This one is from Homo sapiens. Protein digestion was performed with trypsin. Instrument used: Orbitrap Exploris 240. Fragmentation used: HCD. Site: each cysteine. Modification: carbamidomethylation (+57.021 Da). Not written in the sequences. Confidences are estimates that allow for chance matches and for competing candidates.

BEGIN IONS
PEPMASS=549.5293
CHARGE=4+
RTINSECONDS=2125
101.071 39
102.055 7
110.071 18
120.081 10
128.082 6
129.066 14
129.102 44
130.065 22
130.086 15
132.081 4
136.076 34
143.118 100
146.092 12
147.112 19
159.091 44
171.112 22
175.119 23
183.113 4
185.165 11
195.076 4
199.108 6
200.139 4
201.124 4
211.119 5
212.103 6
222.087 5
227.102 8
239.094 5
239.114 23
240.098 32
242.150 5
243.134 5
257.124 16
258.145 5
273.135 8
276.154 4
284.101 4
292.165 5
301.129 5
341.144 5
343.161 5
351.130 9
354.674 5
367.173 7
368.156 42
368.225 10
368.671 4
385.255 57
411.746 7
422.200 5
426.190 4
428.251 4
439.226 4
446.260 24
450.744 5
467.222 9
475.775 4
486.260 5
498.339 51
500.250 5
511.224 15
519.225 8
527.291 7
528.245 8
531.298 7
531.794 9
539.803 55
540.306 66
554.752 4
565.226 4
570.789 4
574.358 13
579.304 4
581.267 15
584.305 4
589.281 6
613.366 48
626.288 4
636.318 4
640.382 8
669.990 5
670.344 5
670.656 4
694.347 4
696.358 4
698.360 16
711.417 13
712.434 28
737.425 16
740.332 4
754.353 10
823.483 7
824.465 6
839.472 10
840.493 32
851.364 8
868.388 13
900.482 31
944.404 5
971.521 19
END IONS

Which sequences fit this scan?
GLQERNPENWAYYKGLEK
P(correct): 0.99

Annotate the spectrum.
  147.112 y1
  276.154 y2
  446.260 y4
  574.358 y5
  737.425 y6
  900.482 y7
  450.744 y7^2
  971.521 y8
  486.260 y8^2
  579.304 y9^2
  636.318 y10^2
  171.112 b2
  584.305 b5
  698.360 b6
  129.102 y1-H2O
  130.086 y1-NH3
  258.145 y2-H2O
  428.251 y4-H2O
  570.789 y9-NH3^2
  143.118 a2
  341.144 int. NPE
  527.291 int. LQER
  101.071 Imm-Q
  102.055 Imm-E
  136.076 Imm-Y
  159.091 Imm-W

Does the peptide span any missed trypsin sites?
Yes, 2; the enzyme did not cut after R5 and K14.